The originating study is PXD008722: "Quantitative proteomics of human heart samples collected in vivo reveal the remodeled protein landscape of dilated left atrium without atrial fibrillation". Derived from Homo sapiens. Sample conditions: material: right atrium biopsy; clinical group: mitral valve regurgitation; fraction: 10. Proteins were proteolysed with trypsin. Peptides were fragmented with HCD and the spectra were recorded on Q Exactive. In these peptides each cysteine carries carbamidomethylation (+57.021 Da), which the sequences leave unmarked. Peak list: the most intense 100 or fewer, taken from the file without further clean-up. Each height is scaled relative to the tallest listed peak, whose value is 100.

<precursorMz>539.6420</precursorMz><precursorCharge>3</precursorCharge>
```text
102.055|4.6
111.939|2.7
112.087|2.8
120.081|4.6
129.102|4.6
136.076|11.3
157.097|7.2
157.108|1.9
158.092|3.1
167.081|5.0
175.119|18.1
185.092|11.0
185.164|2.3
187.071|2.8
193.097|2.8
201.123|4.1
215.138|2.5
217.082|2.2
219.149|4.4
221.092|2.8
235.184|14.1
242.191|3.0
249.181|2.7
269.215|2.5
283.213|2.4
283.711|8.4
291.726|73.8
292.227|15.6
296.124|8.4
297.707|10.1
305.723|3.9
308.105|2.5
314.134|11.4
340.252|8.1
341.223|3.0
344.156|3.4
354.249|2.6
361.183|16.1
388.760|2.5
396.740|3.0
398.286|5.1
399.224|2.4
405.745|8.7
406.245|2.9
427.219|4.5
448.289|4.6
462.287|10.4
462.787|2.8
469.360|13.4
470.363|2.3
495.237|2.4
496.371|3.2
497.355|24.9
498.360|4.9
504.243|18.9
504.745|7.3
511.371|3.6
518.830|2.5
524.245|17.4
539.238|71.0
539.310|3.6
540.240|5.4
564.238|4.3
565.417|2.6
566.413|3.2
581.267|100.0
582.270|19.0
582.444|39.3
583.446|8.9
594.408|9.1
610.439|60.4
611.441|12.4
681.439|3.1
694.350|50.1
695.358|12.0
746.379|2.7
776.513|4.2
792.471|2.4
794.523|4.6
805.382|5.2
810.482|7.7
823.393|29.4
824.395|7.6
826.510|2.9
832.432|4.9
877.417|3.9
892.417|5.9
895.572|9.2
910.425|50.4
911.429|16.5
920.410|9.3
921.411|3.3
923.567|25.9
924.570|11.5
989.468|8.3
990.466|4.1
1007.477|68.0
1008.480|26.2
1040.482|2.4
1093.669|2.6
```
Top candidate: RKLVIPSELGYGER, 99%
Mods: none; Calculated mass: 1615.9046 Da; Mass error: -0.3 ppm; Bonds covered: 10 of 13; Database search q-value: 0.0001; Taxon: Homo sapiens; Residues the ladder does not order: R1-L3, G12-E13
Marked peaks:
102.055,imm. E
112.087,imm. R-NH3
136.076,imm. Y
157.097,int(PS-CO)
157.108,y1-H2O
158.092,y1-NH3
167.081,int(PS-H2O)
175.119,y1
185.092,int(PS)
187.071,int(GE)
193.097,int(GY-CO)
217.082,int(SE)
221.092,int(GY)
249.181,b4++
296.124,int(PSE-H2O)
305.723,b5++
314.134,int(PSE)
344.156,y3-NH3
354.249,b6++
361.183,y3
388.760,b7-H2O++
398.286,b3
427.219,int(IPSE)
462.287,b8++
462.787,b8++ iso1
469.360,a4
470.363,a4 iso1
495.237,y9-H2O++
497.355,b4
498.360,b4 iso1
504.243,y9++
504.745,y9++ iso1
518.830,b9++
524.245,y4
564.238,y5-NH3
581.267,y5
582.270,y5 iso1
582.444,a5
583.446,a5 iso1
610.439,b5
611.441,b5 iso1
694.350,y6
695.358,y6 iso1
776.513,b7-H2O
794.523,b7
805.382,y7-H2O
823.393,y7
824.395,y7 iso1
892.417,y8-H2O
895.572,a8
910.425,y8
911.429,y8 iso1
923.567,b8
924.570,b8 iso1
989.468,y9-H2O
990.466,y9-H2O iso1
1007.477,y9
1008.480,y9 iso1
1093.669,b10